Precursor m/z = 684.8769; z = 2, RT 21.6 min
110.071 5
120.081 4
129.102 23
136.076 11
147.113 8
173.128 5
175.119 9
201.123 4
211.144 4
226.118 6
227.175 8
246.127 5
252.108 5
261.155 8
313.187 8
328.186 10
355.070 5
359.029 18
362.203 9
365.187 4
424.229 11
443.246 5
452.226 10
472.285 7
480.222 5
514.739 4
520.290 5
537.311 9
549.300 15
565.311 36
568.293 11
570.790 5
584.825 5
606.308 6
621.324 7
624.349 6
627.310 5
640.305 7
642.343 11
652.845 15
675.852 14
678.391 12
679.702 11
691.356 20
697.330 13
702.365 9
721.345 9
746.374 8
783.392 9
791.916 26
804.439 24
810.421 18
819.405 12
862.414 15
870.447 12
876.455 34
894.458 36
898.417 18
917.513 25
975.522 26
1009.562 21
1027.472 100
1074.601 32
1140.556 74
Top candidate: LSNHLISEITNK (confidence 0.99)
Modifications: none | Chemical formula: C59H101N17O20 | Monoisotopic mass: 1367.7409 Da | Mass error: -1.2 ppm | Bonds covered: 8 of 11 | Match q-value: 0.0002 | From protein: Uncharacterized protein (PPAR00522_LOCUS17192, A0A7S0VAJ5) | Neutral mass: 1367.739 Da | Order taken from the database: L1-S2, N3-H4, S7-E8
Assigned peaks:
110.071 → immonium H
129.102 → y1-H2O
147.113 → y1
173.128 → a2
201.123 → b2
261.155 → y2
362.203 → y3
424.229 → a4
443.246 → int(LISE)
452.226 → b4
537.311 → a5
565.311 → b5
584.825 → y10(2+)
678.391 → b6
691.356 → y6
804.439 → y7
876.455 → b8-H2O
894.458 → b8
917.513 → y8

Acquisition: Taxonomy: Polytomella sp. SAG 198.80. Sample conditions: strain: SAG 198.80; material: cells; medium: HAP medium with acetate (1 gC/L); time: exponential growth phase. Proteolysis: trypsin. The instrument was Q Exactive HF.